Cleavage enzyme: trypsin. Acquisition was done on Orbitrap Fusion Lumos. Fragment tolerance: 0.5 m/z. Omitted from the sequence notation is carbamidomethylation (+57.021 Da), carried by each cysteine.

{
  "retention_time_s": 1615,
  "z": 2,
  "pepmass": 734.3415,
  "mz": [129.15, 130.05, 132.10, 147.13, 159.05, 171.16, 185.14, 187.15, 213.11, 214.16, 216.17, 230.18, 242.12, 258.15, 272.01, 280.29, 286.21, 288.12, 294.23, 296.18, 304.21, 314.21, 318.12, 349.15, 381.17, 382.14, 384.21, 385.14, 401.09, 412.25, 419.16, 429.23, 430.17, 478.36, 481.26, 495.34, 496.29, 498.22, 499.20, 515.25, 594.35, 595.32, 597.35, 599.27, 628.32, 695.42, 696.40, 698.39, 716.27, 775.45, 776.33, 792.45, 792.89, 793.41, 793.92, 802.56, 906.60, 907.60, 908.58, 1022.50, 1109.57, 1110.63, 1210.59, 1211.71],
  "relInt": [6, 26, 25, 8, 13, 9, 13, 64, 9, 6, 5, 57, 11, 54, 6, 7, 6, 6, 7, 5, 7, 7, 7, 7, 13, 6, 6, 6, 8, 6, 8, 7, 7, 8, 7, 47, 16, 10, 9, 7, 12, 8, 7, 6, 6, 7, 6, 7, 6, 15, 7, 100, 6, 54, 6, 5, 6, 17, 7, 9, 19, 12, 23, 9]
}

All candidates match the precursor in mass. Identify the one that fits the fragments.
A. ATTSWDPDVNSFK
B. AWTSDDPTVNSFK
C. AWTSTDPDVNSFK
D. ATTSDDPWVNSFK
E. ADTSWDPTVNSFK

Result: B, AWTSDDPTVNSFK. b and y ions that find a matching peak: 7 for A, 13 for B, 10 for C, 8 for D and 11 for E.

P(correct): 99%
Fragment ions: 129.15 y1-H2O, 130.05 y1-NH3, 147.13 y1, 159.05 immonium W, 230.18 a2, 258.15 b2, 294.23 y2, 381.17 y3, 429.23 b4-NH3, 495.34 y4, 496.29 y4 iso1, 594.35 y5, 695.42 y6, 775.45 y7-NH3, 776.33 y7-NH3 iso1, 792.45 y7, 907.60 y8, 908.58 y8 iso1, 1022.50 y9, 1109.57 y10, 1110.63 y10 iso1, 1210.59 y11, 1211.71 y11 iso1